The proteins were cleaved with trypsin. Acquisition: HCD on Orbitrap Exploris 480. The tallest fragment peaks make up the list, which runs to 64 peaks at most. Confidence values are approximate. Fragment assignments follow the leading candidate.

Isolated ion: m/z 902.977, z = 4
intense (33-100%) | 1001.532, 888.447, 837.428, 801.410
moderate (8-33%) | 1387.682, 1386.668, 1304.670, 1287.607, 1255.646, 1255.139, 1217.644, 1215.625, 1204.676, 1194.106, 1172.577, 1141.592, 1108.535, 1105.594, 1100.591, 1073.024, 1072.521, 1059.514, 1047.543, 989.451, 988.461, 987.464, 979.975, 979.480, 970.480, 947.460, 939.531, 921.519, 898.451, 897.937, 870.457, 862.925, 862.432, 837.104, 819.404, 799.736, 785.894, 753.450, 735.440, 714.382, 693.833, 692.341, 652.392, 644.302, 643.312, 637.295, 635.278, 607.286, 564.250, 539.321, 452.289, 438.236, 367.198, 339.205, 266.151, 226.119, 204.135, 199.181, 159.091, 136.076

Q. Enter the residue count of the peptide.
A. 32 amino acid residues.

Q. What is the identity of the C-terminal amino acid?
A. Lysine, i.e. K.

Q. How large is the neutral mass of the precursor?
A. The m/z less the proton mass (1.00728), all multiplied by 4, is 3607.879 Da.

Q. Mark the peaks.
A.
888.447	y8
1001.532	y9
801.410	y7
939.531	b8
1194.106	y21 2+
438.236	y4
159.091	imm W
1073.024	y19-NH3 2+ isotope
1105.594	b10-H2O
367.198	y3
1255.646	b22 2+ isotope
714.382	y6
753.450	b7
837.104	b22 3+
226.119	internal-PQ
1100.591	y10
1215.625	y11
1304.670	b23 2+
204.135	y2
136.076	imm Y
921.519	b8-H2O
339.205	b3
735.440	b7-H2O
539.321	b5
1255.139	b22 2+
452.289	b4
1072.521	y19-NH3 2+
1204.676	b11-H2O
652.392	b6

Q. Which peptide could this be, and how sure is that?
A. LPQLSLTWPSVPEFHKDAYALDVLSSYLAYGK, 99%